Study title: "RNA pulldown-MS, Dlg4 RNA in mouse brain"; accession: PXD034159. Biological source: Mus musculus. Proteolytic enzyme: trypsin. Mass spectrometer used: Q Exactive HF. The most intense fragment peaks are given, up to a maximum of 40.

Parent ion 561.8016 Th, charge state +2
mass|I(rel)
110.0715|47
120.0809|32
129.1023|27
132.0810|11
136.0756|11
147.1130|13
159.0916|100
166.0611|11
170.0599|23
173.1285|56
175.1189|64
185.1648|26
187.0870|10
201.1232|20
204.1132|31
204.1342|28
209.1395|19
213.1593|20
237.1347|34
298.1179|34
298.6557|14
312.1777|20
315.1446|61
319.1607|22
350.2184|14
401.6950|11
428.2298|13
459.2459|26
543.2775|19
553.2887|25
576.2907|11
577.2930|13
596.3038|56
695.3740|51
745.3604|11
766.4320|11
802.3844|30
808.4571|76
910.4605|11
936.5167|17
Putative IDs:
#1 WQIVHFHR	0.99
Modifications: none | Formula: C54H75N17O10 | Theoretical neutral mass: 1121.5883 Da | Backbone bonds with an ion: 7 of 7 | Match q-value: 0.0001 | Protein: Calcium/calmodulin-dependent protein kinase type II subunit alpha (Camk2a, P11798)
Interpreted peaks:
- y1+, 175.1189
- y2+, 312.1777
- y3+, 459.2459
- y4+, 596.3038
- y4++, 298.6557
- y5+, 695.3740
- y6+, 808.4571
- y7+, 936.5167
- b2+, 315.1446
- b3+, 428.2298
- b2-NH3+, 298.1179
- precursor-NH3++, 553.2887
- int. IV-CO, 185.1648
- int. VH-CO, 209.1395
- int. IV, 213.1593
- int. VH, 237.1347
- int. IVH, 350.2184
- imm H, 110.0715
- imm F, 120.0809
- imm W, 159.0916